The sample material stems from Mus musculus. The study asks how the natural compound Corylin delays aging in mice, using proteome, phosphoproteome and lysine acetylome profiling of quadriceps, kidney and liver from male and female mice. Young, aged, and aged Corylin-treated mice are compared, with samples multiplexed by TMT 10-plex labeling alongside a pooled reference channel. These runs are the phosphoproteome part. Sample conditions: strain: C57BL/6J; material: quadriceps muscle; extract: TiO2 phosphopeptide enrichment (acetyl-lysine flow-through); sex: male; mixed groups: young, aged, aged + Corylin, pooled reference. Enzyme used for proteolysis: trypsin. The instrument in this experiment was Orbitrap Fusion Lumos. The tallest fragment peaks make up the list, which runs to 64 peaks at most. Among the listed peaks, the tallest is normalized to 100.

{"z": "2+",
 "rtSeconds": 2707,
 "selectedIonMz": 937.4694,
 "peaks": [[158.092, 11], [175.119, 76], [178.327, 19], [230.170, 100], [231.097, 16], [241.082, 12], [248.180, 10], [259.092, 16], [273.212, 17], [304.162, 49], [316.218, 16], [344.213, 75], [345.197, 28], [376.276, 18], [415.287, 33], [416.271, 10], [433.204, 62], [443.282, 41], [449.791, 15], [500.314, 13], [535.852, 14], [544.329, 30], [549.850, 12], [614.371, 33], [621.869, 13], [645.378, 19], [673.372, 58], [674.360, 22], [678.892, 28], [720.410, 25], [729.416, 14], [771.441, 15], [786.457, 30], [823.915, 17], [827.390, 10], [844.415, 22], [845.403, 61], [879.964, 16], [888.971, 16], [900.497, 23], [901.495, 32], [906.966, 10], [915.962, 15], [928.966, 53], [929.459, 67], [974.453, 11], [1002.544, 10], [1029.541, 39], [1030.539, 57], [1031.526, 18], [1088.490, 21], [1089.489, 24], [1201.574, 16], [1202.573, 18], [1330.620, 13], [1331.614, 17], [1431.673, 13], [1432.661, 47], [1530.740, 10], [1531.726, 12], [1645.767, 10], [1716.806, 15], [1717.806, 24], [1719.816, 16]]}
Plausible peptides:
1. (+229.16)-NVTELNEPLSN(+0.98)EER (firm)
Modified residues: a TMT 6/10/11-plex tag on the N-terminus and deamidation on N11
Calculated mass: 1872.9268 Da
Precursor error: -1.4 ppm
Backbone bonds with an ion: 10 of 13
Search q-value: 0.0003
Species: Mus musculus
Precursor neutral mass: 1872.924 Da
Annotated peaks: 175.119 y1, 304.162 y2, 433.204 y3, 845.403 y7, 974.453 y8, 1088.490 y9, 1201.574 y10, 1330.620 y11, 1431.673 y12, 1530.740 y13, 344.213 b1, 443.282 b2, 544.329 b3, 673.372 b4, 786.457 b5, 900.497 b6, 1029.541 b7, 158.092 y1-NH3, 827.390 y7-H2O, 316.218 a1, 415.287 a2, 645.378 a4, 928.966 prec-NH3^2, 231.097 internal-TE, 241.082 internal-EE-H2O, 259.092 internal-EE, 230.170 tag ion, 1089.489 y9+i, 1202.573 y10+i, 1331.614 y11+i